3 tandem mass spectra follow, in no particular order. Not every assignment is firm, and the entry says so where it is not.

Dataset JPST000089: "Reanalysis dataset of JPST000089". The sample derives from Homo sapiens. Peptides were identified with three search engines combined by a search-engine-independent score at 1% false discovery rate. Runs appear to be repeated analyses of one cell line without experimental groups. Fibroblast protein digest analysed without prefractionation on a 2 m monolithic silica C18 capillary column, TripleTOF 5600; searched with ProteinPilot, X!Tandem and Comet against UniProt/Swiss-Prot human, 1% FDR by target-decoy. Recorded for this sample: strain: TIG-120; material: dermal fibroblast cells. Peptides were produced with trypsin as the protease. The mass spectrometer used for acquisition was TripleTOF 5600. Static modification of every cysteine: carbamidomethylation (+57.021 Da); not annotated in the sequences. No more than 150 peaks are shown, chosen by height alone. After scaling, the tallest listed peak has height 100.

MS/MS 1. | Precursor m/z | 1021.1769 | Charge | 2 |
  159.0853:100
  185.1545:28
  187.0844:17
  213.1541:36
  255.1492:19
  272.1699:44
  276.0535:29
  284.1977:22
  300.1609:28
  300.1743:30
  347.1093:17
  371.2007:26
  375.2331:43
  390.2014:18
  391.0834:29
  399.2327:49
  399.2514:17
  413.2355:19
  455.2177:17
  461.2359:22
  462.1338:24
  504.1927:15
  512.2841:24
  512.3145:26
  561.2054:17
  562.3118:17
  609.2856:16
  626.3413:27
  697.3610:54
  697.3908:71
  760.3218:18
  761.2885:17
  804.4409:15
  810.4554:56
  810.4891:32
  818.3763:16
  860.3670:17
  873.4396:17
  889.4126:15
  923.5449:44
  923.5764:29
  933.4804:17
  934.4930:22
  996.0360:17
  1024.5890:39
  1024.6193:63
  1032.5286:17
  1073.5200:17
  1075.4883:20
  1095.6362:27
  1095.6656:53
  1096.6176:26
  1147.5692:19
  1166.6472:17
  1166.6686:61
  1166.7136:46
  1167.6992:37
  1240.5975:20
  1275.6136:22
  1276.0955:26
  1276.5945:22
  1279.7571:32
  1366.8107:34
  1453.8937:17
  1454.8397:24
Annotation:
  810.4891 y7
  923.5764 y8
Shortlist:
1. TLGLPALLLLLLLRPPATR	0.60
2. something else	0.40

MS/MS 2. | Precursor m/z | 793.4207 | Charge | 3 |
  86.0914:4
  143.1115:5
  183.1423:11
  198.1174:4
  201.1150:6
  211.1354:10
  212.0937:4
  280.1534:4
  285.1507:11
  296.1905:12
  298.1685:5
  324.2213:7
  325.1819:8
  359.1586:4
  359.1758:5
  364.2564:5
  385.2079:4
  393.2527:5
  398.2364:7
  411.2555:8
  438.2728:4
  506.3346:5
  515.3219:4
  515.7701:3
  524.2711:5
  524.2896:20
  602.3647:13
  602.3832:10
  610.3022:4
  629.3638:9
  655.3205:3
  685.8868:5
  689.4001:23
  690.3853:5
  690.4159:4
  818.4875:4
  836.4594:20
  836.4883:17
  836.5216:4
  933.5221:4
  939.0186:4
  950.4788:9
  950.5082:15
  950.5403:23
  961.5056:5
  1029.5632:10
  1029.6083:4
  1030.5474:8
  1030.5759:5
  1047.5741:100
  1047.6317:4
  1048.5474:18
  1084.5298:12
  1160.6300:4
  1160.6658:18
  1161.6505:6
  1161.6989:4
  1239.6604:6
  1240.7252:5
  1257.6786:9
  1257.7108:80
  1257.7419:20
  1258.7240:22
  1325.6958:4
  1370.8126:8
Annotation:
  298.1685 y5^2+
  836.4594 y7
  950.5082 y9
  1047.5741 y10
  524.2896 y10^2+
  1029.5632 y10-H2O
  1030.5474 y10-NH3
  515.7701 y10-NH3^2+
  359.1586 b6-H2O^2+
Shortlist:
1. MSSWSRQRPKSPGGIQPHVSR	0.60
2. something else	0.40

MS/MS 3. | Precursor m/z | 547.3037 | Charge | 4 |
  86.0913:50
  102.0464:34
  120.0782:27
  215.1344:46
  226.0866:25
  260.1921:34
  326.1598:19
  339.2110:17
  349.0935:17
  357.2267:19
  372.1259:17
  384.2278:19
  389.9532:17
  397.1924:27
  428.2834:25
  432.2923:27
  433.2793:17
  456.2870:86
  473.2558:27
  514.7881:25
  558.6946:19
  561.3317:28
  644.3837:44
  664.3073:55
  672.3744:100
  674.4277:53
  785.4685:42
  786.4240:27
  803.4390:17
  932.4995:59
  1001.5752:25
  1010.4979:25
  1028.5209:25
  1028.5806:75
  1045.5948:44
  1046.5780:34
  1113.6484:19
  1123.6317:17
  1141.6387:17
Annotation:
  260.1921 y2
  432.2923 y4
  561.3317 y5
  803.4390 y7
  932.4995 y8
  1045.5948 y9
  357.2267 b3
  456.2870 b4
  672.3744 b6
  785.4685 b7
  1028.5209 b9
  1141.6387 b10
  786.4240 y7-NH3
  514.7881 y9-NH3^2+
  339.2110 b3-H2O
  384.2278 b7-H2O^2+
  1123.6317 b10-H2O
Shortlist:
1. RLSVSELNEILEEIETAIK	0.99